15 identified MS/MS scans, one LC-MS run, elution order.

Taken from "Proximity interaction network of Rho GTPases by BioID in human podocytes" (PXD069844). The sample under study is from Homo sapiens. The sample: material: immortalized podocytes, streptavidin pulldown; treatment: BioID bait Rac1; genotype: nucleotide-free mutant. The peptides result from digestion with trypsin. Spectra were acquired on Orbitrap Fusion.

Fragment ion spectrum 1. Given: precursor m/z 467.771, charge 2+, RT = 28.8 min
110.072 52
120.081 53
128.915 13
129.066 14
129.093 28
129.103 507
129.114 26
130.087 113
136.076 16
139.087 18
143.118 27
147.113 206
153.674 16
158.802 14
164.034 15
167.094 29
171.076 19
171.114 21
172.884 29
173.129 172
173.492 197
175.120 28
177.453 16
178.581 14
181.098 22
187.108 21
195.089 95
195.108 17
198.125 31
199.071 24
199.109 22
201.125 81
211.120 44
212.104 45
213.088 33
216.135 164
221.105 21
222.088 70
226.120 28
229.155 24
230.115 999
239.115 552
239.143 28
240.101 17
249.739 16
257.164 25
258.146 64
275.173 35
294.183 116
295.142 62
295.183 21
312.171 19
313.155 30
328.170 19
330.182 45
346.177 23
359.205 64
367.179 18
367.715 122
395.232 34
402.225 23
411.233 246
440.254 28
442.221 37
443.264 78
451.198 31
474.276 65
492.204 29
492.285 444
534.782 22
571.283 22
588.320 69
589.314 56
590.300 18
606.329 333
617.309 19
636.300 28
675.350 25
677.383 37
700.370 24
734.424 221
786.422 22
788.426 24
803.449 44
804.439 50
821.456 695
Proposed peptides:
1) ISKNPTFK [99%]
Fragment matches:
- 120.081: immonium F
- 129.103: y(1)-H2O
- 130.087: y(1)-NH3
- 147.113: y(1)
- 171.114: int PT-CO
- 173.129: a(2)
- 181.098: int PT-H2O
- 198.125: int SK-H2O
- 199.109: int PT
- 201.125: b(2)
- 212.104: int NP
- 216.135: int SK
- 294.183: y(2)
- 295.142: int NPT-H2O
- 312.171: int SKN-H2O
- 313.155: int NPT
- 328.170: int PTF-H2O
- 330.182: int SKN
- 346.177: int PTF
- 359.205: y(6)-NH3++
- 367.715: y(6)++
- 395.232: y(3)
- 402.225: y(7)-H2O++
- 411.233: y(7)++
- 443.264: b(4)
- 474.276: y(4)-H2O
- 492.285: y(4)
- 588.320: y(5)-H2O
- 606.329: y(5)
- 734.424: y(6)
- 803.449: y(7)-H2O
- 821.456: y(7)

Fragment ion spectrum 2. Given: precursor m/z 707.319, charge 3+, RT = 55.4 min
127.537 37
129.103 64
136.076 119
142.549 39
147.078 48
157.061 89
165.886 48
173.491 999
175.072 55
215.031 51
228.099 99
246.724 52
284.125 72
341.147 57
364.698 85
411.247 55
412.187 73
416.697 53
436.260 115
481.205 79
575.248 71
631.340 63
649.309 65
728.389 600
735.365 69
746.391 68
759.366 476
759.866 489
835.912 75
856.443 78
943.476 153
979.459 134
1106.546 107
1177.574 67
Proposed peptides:
1) SSAGGGGEPGEGAYSQPGYHVR [90%]
Fragment matches:
- 136.076: immonium Y
- 147.078: a(2)
- 157.061: b(2)-H2O
- 175.072: b(2)
- 228.099: b(3)-H2O
- 284.125: int GEP
- 341.147: int GGEP
- 364.698: y(6)++
- 411.247: y(3)
- 412.187: int PGEGA
- 575.248: int PGEGAY
- 631.340: y(5)
- 728.389: y(6)
- 759.366: y(14)++
- 759.866: y(14)++ isotope
- 856.443: y(7)
- 943.476: y(8)
- 1106.546: y(9)
- 1177.574: y(10)

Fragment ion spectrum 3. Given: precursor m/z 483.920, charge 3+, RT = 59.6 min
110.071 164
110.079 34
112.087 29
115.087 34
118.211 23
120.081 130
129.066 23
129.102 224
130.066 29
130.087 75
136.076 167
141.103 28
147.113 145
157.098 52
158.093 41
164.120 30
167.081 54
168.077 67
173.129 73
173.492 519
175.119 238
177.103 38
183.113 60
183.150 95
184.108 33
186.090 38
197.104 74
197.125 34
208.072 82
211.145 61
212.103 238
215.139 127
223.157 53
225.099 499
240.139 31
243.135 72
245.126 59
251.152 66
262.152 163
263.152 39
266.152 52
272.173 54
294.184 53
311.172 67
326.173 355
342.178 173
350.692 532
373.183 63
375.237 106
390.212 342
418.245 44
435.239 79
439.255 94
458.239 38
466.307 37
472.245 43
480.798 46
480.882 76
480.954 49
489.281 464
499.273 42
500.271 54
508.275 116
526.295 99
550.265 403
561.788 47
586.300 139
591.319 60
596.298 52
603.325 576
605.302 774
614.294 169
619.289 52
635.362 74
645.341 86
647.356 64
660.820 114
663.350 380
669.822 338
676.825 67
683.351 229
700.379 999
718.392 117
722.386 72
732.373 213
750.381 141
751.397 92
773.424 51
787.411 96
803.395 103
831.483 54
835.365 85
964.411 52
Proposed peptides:
1) SHPLDLSPNVQSR [99%]
Fragment matches:
- 110.071: immonium H
- 112.087: immonium R-NH3
- 158.093: y(1)-NH3
- 175.119: y(1)
- 183.150: int PL-CO
- 184.108: int PN-CO
- 197.104: a(2)
- 211.145: int PL
- 212.103: int PN
- 225.099: b(2)
- 245.126: y(2)-NH3
- 262.152: y(2)
- 311.172: int PNV
- 326.173: int PLD
- 342.178: y(6)-NH3++
- 350.692: y(6)++
- 373.183: y(3)-NH3
- 390.212: y(3)
- 435.239: b(4)
- 439.255: int PLDL
- 489.281: y(4)
- 550.265: b(5)
- 586.300: y(5)-NH3
- 603.325: y(5)
- 645.341: b(6)-H2O
- 663.350: b(6)
- 683.351: y(6)-NH3
- 700.379: y(6)
- 722.386: a(7)
- 732.373: b(7)-H2O
- 750.381: b(7)
- 787.411: y(7)

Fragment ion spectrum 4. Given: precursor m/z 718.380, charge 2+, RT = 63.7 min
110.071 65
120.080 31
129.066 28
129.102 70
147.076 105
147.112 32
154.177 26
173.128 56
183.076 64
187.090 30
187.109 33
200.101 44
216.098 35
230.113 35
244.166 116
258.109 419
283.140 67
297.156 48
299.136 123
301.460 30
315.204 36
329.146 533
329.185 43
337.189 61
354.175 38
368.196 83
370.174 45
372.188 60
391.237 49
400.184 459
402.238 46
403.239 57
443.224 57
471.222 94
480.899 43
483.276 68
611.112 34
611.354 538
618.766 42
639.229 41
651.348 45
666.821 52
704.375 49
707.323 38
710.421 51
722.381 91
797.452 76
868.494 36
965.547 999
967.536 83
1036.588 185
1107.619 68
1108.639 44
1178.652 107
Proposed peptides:
1) GGTPSAFDRILSSK [90%]
Fragment matches:
- 120.080: immonium F
- 129.102: y(1)-H2O
- 147.112: y(1)
- 216.098: b(3)
- 372.188: a(5)
- 400.184: b(5)
- 443.224: a(6)
- 471.222: b(6)
- 483.276: y(8)++
- 965.547: y(8)
- 1036.588: y(9)

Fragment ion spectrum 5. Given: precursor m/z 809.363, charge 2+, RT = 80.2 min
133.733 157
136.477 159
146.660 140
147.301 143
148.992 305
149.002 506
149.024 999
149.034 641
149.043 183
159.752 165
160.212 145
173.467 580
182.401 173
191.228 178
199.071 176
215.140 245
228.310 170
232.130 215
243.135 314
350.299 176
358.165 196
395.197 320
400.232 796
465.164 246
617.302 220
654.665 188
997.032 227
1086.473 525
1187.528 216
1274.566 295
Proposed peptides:
1) LETSTSC[+58.0055]FYQPQR [90%]
Fragment matches:
- 215.140: a(2)
- 243.135: b(2)
- 400.232: y(3)
- 1086.473: y(8)
- 1187.528: y(9)
- 1274.566: y(10)

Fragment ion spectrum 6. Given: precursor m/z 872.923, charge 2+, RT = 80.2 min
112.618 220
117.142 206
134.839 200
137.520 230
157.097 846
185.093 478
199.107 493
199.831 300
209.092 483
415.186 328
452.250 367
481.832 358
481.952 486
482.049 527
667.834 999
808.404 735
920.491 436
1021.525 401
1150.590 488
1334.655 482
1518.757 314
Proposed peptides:
1) EPPSPSETGPNSLGTFK [90%]
Fragment matches:
- 157.097: int PS-CO
- 185.093: int PS
- 199.107: a(2)
- 209.092: b(2)-H2O
- 415.186: int PSET
- 452.250: y(4)
- 667.834: y(13)++
- 808.404: y(16)++
- 920.491: y(9)
- 1021.525: y(10)
- 1150.590: y(11)
- 1334.655: y(13)
- 1518.757: y(15)

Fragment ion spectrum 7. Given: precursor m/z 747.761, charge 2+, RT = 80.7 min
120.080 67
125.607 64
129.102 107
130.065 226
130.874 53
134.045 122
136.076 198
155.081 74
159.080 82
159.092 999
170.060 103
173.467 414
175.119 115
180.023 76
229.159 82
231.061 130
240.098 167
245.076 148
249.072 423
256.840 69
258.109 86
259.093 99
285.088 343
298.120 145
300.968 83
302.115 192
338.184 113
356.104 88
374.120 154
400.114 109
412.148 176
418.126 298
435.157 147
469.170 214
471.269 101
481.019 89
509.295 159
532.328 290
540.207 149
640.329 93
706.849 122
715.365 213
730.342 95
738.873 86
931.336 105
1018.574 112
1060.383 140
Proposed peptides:
1) EQGDGAEDEEWDD [90%]
Fragment matches:
- 134.045: y(1)
- 159.092: immonium W
- 231.061: y(2)-H2O
- 240.098: b(2)-H2O
- 249.072: y(2)
- 258.109: b(2)
- 374.120: int EDE
- 412.148: b(4)-H2O
- 435.157: y(3)
- 469.170: b(5)-H2O
- 540.207: b(6)-H2O
- 931.336: b(9)
- 1060.383: b(10)

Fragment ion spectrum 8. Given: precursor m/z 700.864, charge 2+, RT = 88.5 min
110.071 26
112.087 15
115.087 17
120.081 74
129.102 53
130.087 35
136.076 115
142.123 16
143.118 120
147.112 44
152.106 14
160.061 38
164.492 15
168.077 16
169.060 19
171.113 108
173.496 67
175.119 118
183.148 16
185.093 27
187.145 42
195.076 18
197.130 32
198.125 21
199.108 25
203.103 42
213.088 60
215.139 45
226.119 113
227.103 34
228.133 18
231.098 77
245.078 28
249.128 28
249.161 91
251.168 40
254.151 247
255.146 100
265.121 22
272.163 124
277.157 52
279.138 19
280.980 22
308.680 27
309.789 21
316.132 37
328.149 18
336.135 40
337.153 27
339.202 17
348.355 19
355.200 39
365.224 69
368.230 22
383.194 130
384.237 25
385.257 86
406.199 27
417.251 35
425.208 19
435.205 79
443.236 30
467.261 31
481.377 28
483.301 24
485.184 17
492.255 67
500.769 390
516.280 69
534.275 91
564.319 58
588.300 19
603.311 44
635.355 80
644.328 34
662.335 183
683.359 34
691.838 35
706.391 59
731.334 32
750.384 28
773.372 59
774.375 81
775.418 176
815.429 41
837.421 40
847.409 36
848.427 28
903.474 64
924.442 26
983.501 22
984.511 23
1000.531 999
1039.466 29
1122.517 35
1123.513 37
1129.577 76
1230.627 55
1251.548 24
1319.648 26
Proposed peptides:
1) GLTEPQIQVVC[+58.0055]R [99%]
Fragment matches:
- 112.087: immonium R-NH3
- 143.118: a(2)
- 171.113: b(2)
- 175.119: y(1)
- 187.145: int LT-CO
- 197.130: int LT-H2O
- 198.125: int PQ-CO
- 199.108: int EP-CO
- 213.088: int TE-H2O
- 215.139: int LT
- 226.119: int PQ
- 227.103: int EP
- 228.133: int QV
- 231.098: int TE
- 254.151: b(3)-H2O
- 272.163: b(3)
- 336.135: y(2)
- 339.202: int PQI
- 383.194: b(4)-H2O
- 435.205: y(3)
- 467.261: int PQIQ
- 492.255: y(8)-NH3++
- 500.769: y(8)++
- 534.275: y(4)
- 662.335: y(5)
- 775.418: y(6)
- 903.474: y(7)
- 983.501: y(8)-NH3
- 984.511: y(8)-NH3 isotope
- 1000.531: y(8)
- 1129.577: y(9)
- 1230.627: y(10)
Another precursor seems to contribute: TTTTNTQVEGDDEAAFLER, 3+, precursor 699.99. Ions: b(2) 203.103, y(3) 417.251, y(4) 564.319, y(5) 635.355, y(6) 706.391, y(10) 1122.517

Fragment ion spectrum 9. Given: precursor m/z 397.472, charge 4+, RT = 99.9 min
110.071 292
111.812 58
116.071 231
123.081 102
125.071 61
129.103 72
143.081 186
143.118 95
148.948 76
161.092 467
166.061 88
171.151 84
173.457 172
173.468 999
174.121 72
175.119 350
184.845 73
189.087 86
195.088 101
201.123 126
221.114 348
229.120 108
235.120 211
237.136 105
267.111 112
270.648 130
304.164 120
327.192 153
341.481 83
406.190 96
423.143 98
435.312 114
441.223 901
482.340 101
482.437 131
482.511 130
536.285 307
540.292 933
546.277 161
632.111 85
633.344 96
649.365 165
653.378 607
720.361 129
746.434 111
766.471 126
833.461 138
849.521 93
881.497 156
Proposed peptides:
1) TSPHGILDILVHER [99%]
Fragment matches:
- 110.071: immonium H
- 161.092: a(2)
- 175.119: y(1)
- 189.087: b(2)
- 195.088: int HG
- 201.123: int LD-CO
- 221.114: y(3)++
- 229.120: int LD
- 235.120: int PH
- 237.136: int VH
- 267.111: int HE
- 270.648: y(4)++
- 304.164: y(2)
- 327.192: y(5)++
- 441.223: y(3)
- 540.292: y(4)
- 633.344: b(12)-H2O++
- 653.378: y(5)
- 766.471: y(6)
- 881.497: y(7)

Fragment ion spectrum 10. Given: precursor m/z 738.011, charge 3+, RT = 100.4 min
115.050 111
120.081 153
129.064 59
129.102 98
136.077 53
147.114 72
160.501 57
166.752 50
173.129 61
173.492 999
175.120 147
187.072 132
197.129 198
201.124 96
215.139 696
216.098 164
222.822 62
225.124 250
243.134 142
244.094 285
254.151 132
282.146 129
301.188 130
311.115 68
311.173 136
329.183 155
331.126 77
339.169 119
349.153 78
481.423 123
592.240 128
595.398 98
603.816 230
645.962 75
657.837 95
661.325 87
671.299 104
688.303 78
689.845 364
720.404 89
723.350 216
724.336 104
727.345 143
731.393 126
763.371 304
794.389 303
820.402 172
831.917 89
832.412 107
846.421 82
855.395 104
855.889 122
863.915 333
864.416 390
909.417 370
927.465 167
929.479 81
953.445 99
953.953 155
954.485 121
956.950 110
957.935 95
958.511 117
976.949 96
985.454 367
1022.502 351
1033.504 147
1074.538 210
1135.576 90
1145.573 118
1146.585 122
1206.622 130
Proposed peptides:
1) ELGGESNFGDALLDAGESM[+15.9949]KR [99%]
Fragment matches:
- 115.050: int GG
- 120.081: immonium F
- 175.120: y(1)
- 187.072: int GE
- 215.139: a(2)
- 225.124: b(2)-H2O
- 243.134: b(2)
- 244.094: int GGE
- 282.146: b(3)-H2O
- 331.126: int ESN
- 339.169: b(4)-H2O
- 349.153: int SNF
- 603.816: y(11)++
- 657.837: y(13)-CH4SO++
- 661.325: y(12)++
- 689.845: y(13)++
- 723.350: y(6)
- 763.371: y(14)++
- 794.389: y(7)
- 820.402: y(15)++
- 831.917: y(16)-CH4SO++
- 832.412: y(16)-CH4SO++ isotope
- 855.395: y(16)-NH3++
- 855.889: y(16)-NH3++ isotope
- 863.915: y(16)++
- 864.416: y(16)++ isotope
- 909.417: y(8)
- 956.950: y(18)++
- 976.949: y(19)-NH3++
- 985.454: y(19)++
- 1022.502: y(9)
- 1135.576: y(10)
- 1206.622: y(11)

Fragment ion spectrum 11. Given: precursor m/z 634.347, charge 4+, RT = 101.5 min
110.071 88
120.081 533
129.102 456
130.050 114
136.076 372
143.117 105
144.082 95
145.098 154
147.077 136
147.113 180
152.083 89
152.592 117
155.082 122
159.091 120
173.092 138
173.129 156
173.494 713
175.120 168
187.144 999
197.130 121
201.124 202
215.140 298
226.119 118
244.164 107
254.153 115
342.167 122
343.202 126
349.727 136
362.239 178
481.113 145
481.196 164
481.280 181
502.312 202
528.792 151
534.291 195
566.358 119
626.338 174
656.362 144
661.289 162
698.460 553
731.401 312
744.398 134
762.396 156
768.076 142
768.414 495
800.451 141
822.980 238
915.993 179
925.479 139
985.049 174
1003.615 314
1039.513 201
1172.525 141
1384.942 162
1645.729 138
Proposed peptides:
1) TLQPQHWTTFYKPHAPIISIR [90%]
Fragment matches:
- 110.071: immonium H
- 120.081: immonium F
- 136.076: immonium Y
- 159.091: immonium W
- 173.129: int IS-CO
- 175.120: y(1)
- 187.144: a(2)
- 197.130: b(2)-H2O
- 201.124: int IS
- 215.140: b(2)
- 226.119: int QP
- 343.202: b(3)
- 349.727: y(6)++
- 481.280: y(12)+++
- 502.312: y(9)++
- 566.358: y(10)++
- 656.362: y(16)+++
- 698.460: y(6)
- 731.401: y(18)+++
- 1003.615: y(9)

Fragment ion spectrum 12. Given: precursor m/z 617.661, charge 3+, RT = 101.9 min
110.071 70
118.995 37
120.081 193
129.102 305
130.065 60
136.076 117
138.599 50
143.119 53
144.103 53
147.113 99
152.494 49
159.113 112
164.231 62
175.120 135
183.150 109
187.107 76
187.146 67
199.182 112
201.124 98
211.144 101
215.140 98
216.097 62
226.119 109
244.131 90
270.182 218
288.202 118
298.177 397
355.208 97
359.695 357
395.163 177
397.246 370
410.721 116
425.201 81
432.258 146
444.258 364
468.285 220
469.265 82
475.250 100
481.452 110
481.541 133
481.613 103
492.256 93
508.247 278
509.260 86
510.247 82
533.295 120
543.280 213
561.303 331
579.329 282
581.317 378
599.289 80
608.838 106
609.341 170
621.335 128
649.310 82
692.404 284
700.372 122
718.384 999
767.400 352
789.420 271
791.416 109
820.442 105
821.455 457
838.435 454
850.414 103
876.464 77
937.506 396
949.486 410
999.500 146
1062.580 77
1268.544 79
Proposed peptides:
1) VSPHASLQELAPIIC[+58.0055]SK [99%]
Fragment matches:
- 110.071: immonium H
- 129.102: y(1)-H2O
- 147.113: y(1)
- 159.113: a(2)
- 187.107: b(2)
- 359.695: y(6)++
- 395.163: y(3)
- 410.721: b(8)++
- 475.250: b(9)++
- 492.256: b(5)
- 508.247: y(4)
- 621.335: y(5)
- 700.372: y(6)-H2O
- 718.384: y(6)
- 789.420: y(7)
- 820.442: b(8)
- 876.464: y(16)++
- 949.486: b(9)
- 1062.580: b(10)

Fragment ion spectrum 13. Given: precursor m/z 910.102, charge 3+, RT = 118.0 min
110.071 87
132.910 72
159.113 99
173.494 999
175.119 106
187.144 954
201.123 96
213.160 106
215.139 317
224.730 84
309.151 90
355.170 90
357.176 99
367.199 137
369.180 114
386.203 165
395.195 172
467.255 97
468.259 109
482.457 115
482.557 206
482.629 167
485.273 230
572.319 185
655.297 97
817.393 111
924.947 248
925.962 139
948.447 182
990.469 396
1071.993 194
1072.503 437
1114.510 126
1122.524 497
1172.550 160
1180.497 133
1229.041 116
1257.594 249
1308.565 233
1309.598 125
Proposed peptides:
1) TLGNVTYMSQVLIQC[+58.0055]AGSEEKNER [90%]
Fragment matches:
- 175.119: y(1)
- 187.144: a(2)
- 201.123: int VT
- 213.160: int VL
- 215.139: b(2)
- 369.180: b(4)-NH3
- 386.203: b(4)
- 467.255: b(5)-H2O
- 485.273: b(5)
- 817.393: y(14)++
- 924.947: y(16)++
- 948.447: y(8)
- 990.469: y(17)++
- 1071.993: y(18)++
- 1072.503: y(18)++ isotope
- 1122.524: y(19)++
- 1180.497: y(10)
- 1257.594: y(22)++
- 1308.565: y(11)

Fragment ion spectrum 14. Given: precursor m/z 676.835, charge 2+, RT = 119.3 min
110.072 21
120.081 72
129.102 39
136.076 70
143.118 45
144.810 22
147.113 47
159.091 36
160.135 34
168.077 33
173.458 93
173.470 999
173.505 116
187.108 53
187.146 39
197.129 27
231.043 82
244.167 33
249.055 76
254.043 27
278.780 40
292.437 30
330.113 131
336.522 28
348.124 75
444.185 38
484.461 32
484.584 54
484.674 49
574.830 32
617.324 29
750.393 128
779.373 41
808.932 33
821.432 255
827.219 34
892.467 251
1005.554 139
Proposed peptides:
1) C[+58.0055]SVLAAANSVFGR [90%]
Fragment matches:
- 120.081: immonium F
- 231.043: b(2)-H2O
- 249.055: b(2)
- 330.113: b(3)-H2O
- 348.124: b(3)
- 750.393: y(7)
- 821.432: y(8)
- 892.467: y(9)
- 1005.554: y(10)

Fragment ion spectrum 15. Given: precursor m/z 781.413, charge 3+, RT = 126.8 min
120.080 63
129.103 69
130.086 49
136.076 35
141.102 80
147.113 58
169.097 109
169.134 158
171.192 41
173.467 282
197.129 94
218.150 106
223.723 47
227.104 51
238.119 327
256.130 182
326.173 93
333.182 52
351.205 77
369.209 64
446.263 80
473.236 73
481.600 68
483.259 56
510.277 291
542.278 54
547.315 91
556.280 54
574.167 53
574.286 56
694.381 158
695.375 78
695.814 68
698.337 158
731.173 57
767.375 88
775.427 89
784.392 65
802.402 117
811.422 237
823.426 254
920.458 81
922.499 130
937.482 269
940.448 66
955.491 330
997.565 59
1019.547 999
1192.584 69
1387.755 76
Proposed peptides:
1) ASGPGLNTTGVPASLPVEFTIDAK [99%]
Fragment matches:
- 120.080: immonium F
- 129.103: y(1)-H2O
- 130.086: y(1)-NH3
- 141.102: int PA-CO
- 147.113: y(1)
- 169.097: int PA
- 169.134: int VP-CO
- 197.129: int VP
- 218.150: y(2)
- 238.119: int PAS-H2O
- 256.130: int PAS
- 326.173: int PVE
- 333.182: y(3)
- 446.263: y(4)
- 483.259: b(6)
- 510.277: y(9)++
- 547.315: y(5)
- 694.381: y(6)
- 823.426: y(7)
- 922.499: y(8)
- 937.482: b(11)-H2O
- 955.491: b(11)
- 1019.547: y(9)
- 1387.755: y(13)